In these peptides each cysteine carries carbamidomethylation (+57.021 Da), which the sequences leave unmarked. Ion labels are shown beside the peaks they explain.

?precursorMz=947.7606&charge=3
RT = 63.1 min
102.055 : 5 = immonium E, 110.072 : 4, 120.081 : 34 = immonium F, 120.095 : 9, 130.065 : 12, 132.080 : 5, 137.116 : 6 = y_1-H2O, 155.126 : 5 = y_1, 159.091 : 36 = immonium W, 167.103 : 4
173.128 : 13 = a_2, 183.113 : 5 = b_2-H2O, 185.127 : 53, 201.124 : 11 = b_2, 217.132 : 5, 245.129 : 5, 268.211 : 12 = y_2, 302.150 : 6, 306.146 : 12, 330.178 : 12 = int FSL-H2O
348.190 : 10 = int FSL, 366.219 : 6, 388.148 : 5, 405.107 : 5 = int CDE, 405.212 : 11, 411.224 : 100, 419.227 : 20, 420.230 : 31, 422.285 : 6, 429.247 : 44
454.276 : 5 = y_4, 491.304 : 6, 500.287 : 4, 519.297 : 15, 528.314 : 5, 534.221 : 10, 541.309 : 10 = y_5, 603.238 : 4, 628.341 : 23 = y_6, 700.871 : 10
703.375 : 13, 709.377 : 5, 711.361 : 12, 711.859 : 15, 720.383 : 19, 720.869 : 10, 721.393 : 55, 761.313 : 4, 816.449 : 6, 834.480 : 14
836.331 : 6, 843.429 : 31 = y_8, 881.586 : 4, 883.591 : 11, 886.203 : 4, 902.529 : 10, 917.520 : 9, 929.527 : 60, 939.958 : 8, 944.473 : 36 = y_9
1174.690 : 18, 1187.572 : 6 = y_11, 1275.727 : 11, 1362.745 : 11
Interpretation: VTSGLCDEFSLESNDGWTSQSSGELK[Label:13C(6)15N(2)] (0.90)
Modified residues: a heavy SILAC label on K26 | Calculated monoisotopic mass: 2840.2538 Da | Precursor error: +2.2 ppm | Intensity explained: 28% | Bond coverage: 9 of 25 | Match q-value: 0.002 | Protein match: ATPase family AAA domain-containing protein 5 (ATAD5, Q96QE3) | Protein's organism: Homo sapiens | Stretches of unproven order: V1-T2, S3-D15, G16-W17, S19-Q20, G23-E24

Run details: The specimen is from Homo sapiens. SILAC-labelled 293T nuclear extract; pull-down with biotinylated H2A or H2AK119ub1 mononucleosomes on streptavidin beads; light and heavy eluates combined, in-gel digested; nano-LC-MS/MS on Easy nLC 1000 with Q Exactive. Recorded for this sample: strain: HEK293T; material: nuclear extract pull-down; extract: mononucleosome pull-down, in-gel digest; bait: H2AK119ub1 mononucleosome and unmodified H2A mononucleosome mixed. The sample was digested using trypsin. Which instrument and fragmentation? Q Exactive and HCD.